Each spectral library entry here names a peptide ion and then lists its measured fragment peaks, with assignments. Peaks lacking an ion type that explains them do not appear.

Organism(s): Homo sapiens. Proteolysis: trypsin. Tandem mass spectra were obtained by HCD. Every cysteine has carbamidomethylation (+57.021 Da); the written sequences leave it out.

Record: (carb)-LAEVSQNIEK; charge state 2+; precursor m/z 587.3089
129.102 999 a1
130.086 71 y1-NH3
147.113 173 y1
157.097 767 b1
173.092 112 internal-AE-CO
187.108 101 internal-VS
200.140 70 a2
201.087 354 internal-AE
201.124 319 internal-EV-CO
211.109 55 internal-EV-H2O
216.098 185 internal-SQ
228.134 843 b2
229.118 285 internal-EV
243.110 54 internal-QN
258.145 150 y2-H2O
276.156 212 y2
300.156 55 internal-AEV
330.141 312 internal-SQN
357.177 410 b3
389.239 151 y3
429.209 100 internal-VSQN
443.224 146 internal-SQNI
486.258 62 y4-NH3
503.283 301 y4
614.315 104 y5-NH3
631.341 120 y5
653.327 61 b6-H2O
671.339 58 b6
701.349 63 y6-NH3
718.374 919 y6
817.443 597 y7
928.474 91 y8-H2O
946.485 358 y8
1017.521 405 y9
ID confidence: 99%

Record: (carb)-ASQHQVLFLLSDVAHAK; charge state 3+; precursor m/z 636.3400
120.081 999 immonium F
129.102 399 y1-H2O
130.086 166 y1-NH3
147.112 227 y1
199.180 152 internal-LL-CO
201.123 216 y2-NH3
209.103 124 internal-AH
227.175 69 internal-LL
228.134 80 internal-QV
233.164 153 internal-LF-CO
261.158 115 internal-LF
347.665 76 b6++
355.206 209 y3
404.207 67 b7++
426.246 184 y4
467.198 66 b4
525.314 206 y5
623.314 88 y6-NH3
640.340 227 y6
694.324 726 b6
727.370 752 y7
807.406 780 b7
840.454 547 y8
953.540 148 y9
954.475 542 b8
1067.562 184 b9
ID confidence: 99%